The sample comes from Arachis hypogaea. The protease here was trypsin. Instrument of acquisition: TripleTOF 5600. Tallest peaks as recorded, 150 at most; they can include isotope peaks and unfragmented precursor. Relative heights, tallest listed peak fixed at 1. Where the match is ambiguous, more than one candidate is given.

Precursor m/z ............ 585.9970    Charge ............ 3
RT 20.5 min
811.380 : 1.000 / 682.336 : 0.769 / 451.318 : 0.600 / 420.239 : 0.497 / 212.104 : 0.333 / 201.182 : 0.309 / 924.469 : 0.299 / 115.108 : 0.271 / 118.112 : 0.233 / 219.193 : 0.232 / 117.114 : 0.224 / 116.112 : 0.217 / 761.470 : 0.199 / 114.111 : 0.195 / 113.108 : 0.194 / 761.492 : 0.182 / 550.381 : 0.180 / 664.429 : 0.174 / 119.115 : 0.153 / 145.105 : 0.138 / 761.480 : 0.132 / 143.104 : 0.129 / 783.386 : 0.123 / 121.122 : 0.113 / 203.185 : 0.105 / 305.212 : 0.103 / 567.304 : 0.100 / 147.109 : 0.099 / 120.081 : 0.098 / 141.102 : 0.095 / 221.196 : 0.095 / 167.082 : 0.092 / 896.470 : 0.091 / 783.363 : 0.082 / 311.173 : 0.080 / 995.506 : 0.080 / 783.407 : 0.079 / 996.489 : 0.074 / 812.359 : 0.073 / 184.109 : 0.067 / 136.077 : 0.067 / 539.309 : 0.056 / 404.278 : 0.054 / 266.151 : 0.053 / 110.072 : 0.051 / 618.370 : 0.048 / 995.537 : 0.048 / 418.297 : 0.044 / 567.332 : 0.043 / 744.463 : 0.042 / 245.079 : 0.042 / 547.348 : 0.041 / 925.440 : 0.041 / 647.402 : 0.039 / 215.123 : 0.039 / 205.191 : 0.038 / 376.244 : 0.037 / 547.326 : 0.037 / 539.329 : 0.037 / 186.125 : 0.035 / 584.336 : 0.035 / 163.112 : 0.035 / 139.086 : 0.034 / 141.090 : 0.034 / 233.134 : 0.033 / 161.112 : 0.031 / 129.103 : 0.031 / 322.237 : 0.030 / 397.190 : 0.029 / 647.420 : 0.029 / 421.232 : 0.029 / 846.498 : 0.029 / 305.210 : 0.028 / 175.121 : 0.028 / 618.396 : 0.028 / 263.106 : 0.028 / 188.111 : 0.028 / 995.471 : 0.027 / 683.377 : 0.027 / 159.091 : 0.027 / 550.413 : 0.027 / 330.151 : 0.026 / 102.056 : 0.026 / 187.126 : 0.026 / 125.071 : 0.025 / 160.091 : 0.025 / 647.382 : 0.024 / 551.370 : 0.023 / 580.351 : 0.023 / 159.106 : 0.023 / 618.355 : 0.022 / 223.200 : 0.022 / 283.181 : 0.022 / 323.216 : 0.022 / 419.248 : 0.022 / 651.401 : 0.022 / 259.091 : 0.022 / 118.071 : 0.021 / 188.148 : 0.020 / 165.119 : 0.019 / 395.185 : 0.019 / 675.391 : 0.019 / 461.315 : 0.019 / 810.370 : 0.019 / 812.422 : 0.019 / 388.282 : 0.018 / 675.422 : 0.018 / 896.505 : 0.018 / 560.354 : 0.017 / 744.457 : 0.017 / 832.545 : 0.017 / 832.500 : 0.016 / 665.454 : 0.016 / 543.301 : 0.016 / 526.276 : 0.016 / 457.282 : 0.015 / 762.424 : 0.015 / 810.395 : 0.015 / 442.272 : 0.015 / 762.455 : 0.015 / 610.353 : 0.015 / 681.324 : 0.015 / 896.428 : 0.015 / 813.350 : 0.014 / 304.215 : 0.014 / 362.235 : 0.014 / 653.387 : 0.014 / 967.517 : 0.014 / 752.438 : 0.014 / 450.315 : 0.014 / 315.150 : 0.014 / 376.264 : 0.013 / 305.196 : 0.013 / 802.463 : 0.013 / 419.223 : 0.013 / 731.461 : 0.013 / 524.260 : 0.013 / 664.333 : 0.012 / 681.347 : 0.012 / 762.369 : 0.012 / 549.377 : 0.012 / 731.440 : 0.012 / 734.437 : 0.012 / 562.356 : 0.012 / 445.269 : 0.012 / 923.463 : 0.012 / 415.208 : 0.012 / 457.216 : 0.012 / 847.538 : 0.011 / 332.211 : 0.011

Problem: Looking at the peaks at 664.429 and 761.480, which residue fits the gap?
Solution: Delta = 97.051; match: proline (P) (residue mass 97.053).

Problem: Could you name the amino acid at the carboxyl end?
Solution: Lysine (K).

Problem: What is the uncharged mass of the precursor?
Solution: Multiplying (m/z − 1.00728) by 3 gives a neutral mass of 1754.969 Da.

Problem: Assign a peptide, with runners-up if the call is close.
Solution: (itraq8)-DFDELAPNVK(itraq8) (0.99)

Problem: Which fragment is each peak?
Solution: 451.318 y(1), 550.381 y(2), 664.429 y(3), 761.480 y(4), 420.239 b(1), 567.304 b(2), 682.336 b(3), 811.380 b(4), 924.469 b(5), 995.506 b(6), 647.402 y(3)-NH3, 744.457 y(4)-NH3, 664.333 b(3)-H2O, 539.309 a(2), 783.386 a(4), 896.470 a(5), 184.109 int(PN-CO), 212.104 int(PN), 245.079 int(DE), 311.173 int(PNV), 102.056 immonium E, 305.212 whole tag, 113.108 reporter, 114.111 reporter, 115.108 reporter, 116.112 reporter, 117.114 reporter, 118.112 reporter, 119.115 reporter, 121.122 reporter